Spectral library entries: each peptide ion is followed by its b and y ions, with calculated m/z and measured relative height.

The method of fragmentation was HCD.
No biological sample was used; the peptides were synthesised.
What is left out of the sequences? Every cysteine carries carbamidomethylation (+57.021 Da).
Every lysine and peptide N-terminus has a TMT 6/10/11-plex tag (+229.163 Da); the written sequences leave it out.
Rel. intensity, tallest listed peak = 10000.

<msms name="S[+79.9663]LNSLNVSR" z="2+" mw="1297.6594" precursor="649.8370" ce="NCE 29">
<m_z>175.119 262.151 361.219 397.169 475.262 588.346 624.296 675.378 711.328 789.421 902.505 1037.523</m_z>
<int>10000 3101 2300 7598 2900 2900 3000 4099 900 3701 6401 1500</int>
<annotation>"y1" "y2" "y3" "b1" "y4" "y5" "b3" "y6" "b4" "y7" "y8" "b7"</annotation>
</msms>

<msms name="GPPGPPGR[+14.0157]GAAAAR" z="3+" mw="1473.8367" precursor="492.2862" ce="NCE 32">
<m_z>175.119 287.192 317.193 384.244 388.230 420.744 459.267 469.270 480.285 497.781 516.289 538.319 544.314 546.307 579.833 594.833 615.351 635.371 650.870 789.446</m_z>
<int>2600 2600 200 700 300 300 1500 800 400 300 1700 10000 500 1200 700 3701 2400 200 3301 400</int>
<annotation>"y1" "b1" "y3" "b2" "y4" "y9^2" "y5" "y10^2" "b8^2" "y11^2" "y6" "b4" "b10^2" "y12^2" "b11^2" "y13^2" "b12^2" "b5" "b13^2" "b7"</annotation>
</msms>

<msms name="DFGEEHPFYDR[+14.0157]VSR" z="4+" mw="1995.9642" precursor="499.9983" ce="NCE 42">
<m_z>175.119 262.151 266.172 323.685 345.197 351.854 361.219 397.540 405.217 472.719 478.751 492.266 527.277 531.336 549.287 595.807 678.330 807.372</m_z>
<int>3101 700 2700 200 4199 200 900 300 1300 500 2800 1899 10000 300 4399 300 7202 3701</int>
<annotation>"y1" "y2" "y4^2" "y5^2" "b1" "y8^3" "y3" "y9^3" "y6^2" "b6^2" "y7^2" "b2" "y8^2" "y4" "b3" "y9^2" "b4" "b5"</annotation>
</msms>

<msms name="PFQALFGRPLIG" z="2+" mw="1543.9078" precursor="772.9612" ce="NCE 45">
<m_z>189.123 399.260 474.291 555.361 573.835 602.350 612.383 673.387 759.451 786.471 872.535 933.540 943.572 990.561 1071.631</m_z>
<int>1300 1899 4299 800 600 8599 800 10000 1700 5200 1100 1300 1200 1600 800</int>
<annotation>"y2" "y4" "b2" "y5" "b8^2" "b3" "y6" "b4" "y7" "b5" "y8" "b6" "y9" "b7" "y10"</annotation>
</msms>

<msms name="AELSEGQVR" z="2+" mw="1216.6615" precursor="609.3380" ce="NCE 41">
<m_z>175.119 274.187 301.207 402.246 430.250 459.267 543.334 588.310 630.366 675.342 759.409 788.426 816.430 917.469 944.489</m_z>
<int>10000 1200 3899 2600 7402 8398 5801 1200 5698 2600 5000 4700 4700 3000 4500</int>
<annotation>"y1" "y2" "b1" "y3" "b2" "y4" "b3" "y5" "b4" "y6" "b5" "y7" "b6" "y8" "b7"</annotation>
</msms>

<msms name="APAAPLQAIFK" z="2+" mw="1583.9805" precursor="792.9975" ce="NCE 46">
<m_z>301.207 376.276 398.260 469.297 523.344 540.334 636.428 707.465 750.471 835.524 878.530 948.608 949.567 1045.661</m_z>
<int>10000 3999 1899 4700 4099 3999 1300 1200 500 400 500 200 300 400</int>
<annotation>"b1" "y1" "b2" "b3" "y2" "b4" "y3" "y4" "b6" "y5" "b7" "y6" "b8" "y7"</annotation>
</msms>

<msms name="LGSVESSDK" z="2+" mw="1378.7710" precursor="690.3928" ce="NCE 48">
<m_z>343.254 376.276 400.276 487.308 491.303 578.335 586.376 665.367 715.419 794.409 802.451 1004.510 1037.531</m_z>
<int>4800 10000 4600 7402 1100 1600 1700 1899 2300 1100 900 800 600</int>
<annotation>"b1" "y1" "b2" "b3" "y2" "y3" "b4" "y4" "b5" "y5" "b6" "b8" "y8"</annotation>
</msms>

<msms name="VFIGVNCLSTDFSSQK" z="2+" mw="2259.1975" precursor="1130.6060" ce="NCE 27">
<m_z>329.239 376.276 476.307 589.391 646.413 745.481 825.467 1128.573</m_z>
<int>10000 3333 6665 10000 3333 6665 6665 3333</int>
<annotation>"b1" "y1" "b2" "b3" "b4" "b5" "y5" "y8"</annotation>
</msms>

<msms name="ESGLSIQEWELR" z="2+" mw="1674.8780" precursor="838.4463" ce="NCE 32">
<m_z>175.119 288.203 359.213 417.246 446.245 503.266 603.325 616.350 703.382 732.367 816.466 860.426 944.525 973.510 1060.542 1073.568 1173.626 1230.648 1259.647 1317.680 1388.690 1501.774</m_z>
<int>7002 10000 6899 900 2400 2100 5298 3701 4199 1000 4099 1400 3101 1000 2200 6099 500 1600 1400 3701 2800 1100</int>
<annotation>"y1" "y2" "b1" "y3" "b2" "b3" "y4" "b4" "b5" "y5" "b6" "y6" "b7" "y7" "y8" "b8" "y9" "y10" "b9" "y11" "b10" "b11"</annotation>
</msms>

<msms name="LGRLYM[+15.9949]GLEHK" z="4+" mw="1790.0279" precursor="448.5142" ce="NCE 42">
<m_z>257.171 278.692 321.692 335.234 343.254 376.276 400.276 406.745 416.766 490.283 513.335 518.794 575.336 642.377</m_z>
<int>3999 1899 300 600 800 10000 500 300 1801 400 2600 800 200 400</int>
<annotation>"y2^2" "b3^2" "y3^2" "b4^2" "b1" "y1" "b2" "y5^2" "b5^2" "b6^2" "y2" "b7^2" "b8^2" "y3"</annotation>
</msms>

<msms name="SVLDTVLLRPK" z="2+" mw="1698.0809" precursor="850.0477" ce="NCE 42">
<m_z>317.202 376.276 416.271 473.328 528.361 529.355 585.874 613.887 629.430 644.382 662.414 742.514 745.429 844.498 855.598 954.666 957.582 1055.714 1070.666 1170.741 1226.767 1283.825 1382.893</m_z>
<int>7500 1801 4299 10000 1200 1700 100 400 800 5498 200 700 2800 2100 800 800 1600 4800 700 1400 200 1500 700</int>
<annotation>"b1" "y1" "b2" "y2" "y7^2" "b3" "y8^2" "b9^2" "y3" "b4" "b10^2" "y4" "b5" "b6" "y5" "y6" "b7" "y7" "b8" "y8" "b9" "y9" "y10"</annotation>
</msms>